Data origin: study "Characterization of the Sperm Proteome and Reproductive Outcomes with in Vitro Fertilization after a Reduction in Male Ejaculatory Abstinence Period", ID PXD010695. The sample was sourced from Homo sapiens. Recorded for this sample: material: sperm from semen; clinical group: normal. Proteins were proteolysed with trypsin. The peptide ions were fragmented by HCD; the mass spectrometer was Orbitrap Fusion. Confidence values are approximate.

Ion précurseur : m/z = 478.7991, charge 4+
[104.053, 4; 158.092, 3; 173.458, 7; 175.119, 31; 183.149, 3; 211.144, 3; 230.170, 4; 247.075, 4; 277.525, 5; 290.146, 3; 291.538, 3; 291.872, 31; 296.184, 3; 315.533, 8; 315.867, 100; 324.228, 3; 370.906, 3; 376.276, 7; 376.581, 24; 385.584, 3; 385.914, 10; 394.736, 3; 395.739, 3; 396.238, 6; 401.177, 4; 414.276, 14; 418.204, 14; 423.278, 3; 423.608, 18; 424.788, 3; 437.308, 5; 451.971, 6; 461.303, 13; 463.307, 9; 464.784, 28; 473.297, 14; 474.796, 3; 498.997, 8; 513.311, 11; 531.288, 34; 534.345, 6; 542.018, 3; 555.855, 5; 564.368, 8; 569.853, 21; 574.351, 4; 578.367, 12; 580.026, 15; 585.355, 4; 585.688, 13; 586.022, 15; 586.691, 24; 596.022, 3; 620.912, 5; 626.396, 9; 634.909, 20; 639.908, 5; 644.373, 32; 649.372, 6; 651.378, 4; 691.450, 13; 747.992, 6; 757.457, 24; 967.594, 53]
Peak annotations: 158.092 y_1-NH3; 175.119 y_1; 183.149 internal-PI-CO; 211.144 internal-PI; 230.170 whole tag; 277.525 b_3+++; 290.146 y_2; 315.867 b_4+++; 324.228 internal-PII; 385.914 b_6+++; 401.177 y_3-NH3; 418.204 y_3; 423.608 b_7+++; 461.303 b_8+++; 464.784 b_4-NH3++; 473.297 b_4++; 498.997 b_9+++; 513.311 b_5-NH3++; 531.288 y_4; 569.853 b_6-NH3++; 578.367 b_6++; 580.026 b_11+++; 626.396 b_7-NH3++; 634.909 b_7++; 644.373 y_5; 691.450 b_8++; 747.992 b_9++; 757.457 y_6; 967.594 y_8
Possible sequences:
1. [TMT6plex]-SK[TMT6plex]RDPIIILQDR | near certain, 99%
Mods: a TMT 6/10/11-plex tag on the N-terminus and a TMT 6/10/11-plex tag on K2
Elemental formula: C79[13C]8H152N22[15N]2O23
Calculated mass: 1911.1671 Da
Mass error: +0.1 ppm
Intensity explained: 67%
Bond coverage: 8 of 11
Protein: Pyruvate dehydrogenase E1 component subunit alpha, testis-specific form, mitochondrial (PDHA2, P29803)
Position in protein: 310-321
Neutral mass: 1911.167 Da